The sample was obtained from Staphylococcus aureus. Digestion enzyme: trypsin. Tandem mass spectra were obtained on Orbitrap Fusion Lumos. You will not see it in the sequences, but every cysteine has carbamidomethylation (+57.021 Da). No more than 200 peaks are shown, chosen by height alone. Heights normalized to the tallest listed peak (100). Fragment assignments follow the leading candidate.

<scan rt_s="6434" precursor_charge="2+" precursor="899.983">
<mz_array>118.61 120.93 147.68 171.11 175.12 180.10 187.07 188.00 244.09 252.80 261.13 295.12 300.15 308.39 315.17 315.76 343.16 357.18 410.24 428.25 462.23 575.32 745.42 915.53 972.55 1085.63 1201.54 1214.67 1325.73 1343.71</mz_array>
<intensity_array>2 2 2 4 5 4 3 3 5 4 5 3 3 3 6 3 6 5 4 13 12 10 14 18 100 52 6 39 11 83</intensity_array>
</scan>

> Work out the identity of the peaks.
y1 +R: 175.12
y4 +GTE: 462.23
y5 +I: 575.32
y7 +AV: 745.42
y9 +GL: 915.53
y10 +G: 972.55
y11 +L: 1085.63
y12 +E: 1214.67
y13 +E: 1343.71
b2 +LG: 171.11
b3 +E: 300.15
b4 +G: 357.18
internal-GE: 187.07
internal-GEG: 244.09
internal-GEGV: 343.16

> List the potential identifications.
1) LGEGVEELGGLAVIGTER 99%

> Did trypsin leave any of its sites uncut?
None present.

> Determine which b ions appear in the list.
b2, b3 and b4.

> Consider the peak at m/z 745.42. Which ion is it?
The peak at m/z 745.42 is assigned to y7, which represents the last 7 residues (AVIGTER), charge 1+.